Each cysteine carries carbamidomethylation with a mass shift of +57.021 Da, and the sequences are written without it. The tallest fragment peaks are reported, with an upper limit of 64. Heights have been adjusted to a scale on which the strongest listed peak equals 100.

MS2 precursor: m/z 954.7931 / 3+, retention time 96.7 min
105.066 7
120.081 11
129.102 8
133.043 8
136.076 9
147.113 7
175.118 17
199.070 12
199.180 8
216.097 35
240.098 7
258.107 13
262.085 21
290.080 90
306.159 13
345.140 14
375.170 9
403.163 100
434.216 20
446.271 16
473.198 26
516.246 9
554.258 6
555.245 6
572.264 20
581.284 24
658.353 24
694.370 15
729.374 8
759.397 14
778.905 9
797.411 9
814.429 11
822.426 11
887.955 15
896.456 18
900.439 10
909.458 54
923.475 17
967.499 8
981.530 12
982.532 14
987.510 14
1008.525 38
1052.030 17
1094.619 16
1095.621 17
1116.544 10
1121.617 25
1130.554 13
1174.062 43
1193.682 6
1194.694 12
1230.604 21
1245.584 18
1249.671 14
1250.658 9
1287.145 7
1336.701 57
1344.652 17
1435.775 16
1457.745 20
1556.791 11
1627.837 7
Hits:
#1 CELIDEEQAFAVIVDYAHTPDALSR: 0.99
PTMs: only the fixed ones
Formula: C125H192N32O43S
Mass error: +1.2 ppm
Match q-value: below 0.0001
Precursor neutral mass: 2861.357 Da
Matched peaks: 120.08 (Imm-F) | 133.04 (a1) | 136.08 (Imm-Y) | 175.12 (y1) | 240.10 (int EQ-H2O) | 258.11 (int EQ) | 262.09 (a2) | 290.08 (b2) | 375.17 (a3) | 403.16 (b3) | 446.27 (y4) | 516.25 (b4) | 658.35 (y6) | 729.37 (y13++) | 759.40 (y7) | 778.91 (y14++) | 814.43 (y15++) | 887.96 (y16++) | 896.46 (y8) | 923.48 (y17++) | 967.50 (y9) | 987.51 (y18++) | 1052.03 (y19++) | 1116.54 (y20++) | 1130.55 (y10) | 1174.06 (y21++) | 1230.60 (y22++) | 1245.58 (y11) | 1287.15 (y23++) | 1344.65 (y12) | 1457.75 (y13) | 1556.79 (y14) | 1627.84 (y15)

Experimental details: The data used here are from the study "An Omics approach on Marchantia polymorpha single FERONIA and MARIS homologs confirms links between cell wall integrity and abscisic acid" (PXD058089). The sample was taken from Marchantia polymorpha. The sample: run type: fraction series; material: thallus with rhizoids; pooled conditions: Tak-1, Tak-2, Mpfer-1, Mpmri-1; extract: strong cation exchange fractionation; fraction: SCX fraction 8. Proteolytic enzyme: trypsin. Run on Q Exactive Plus, fragmented with HCD.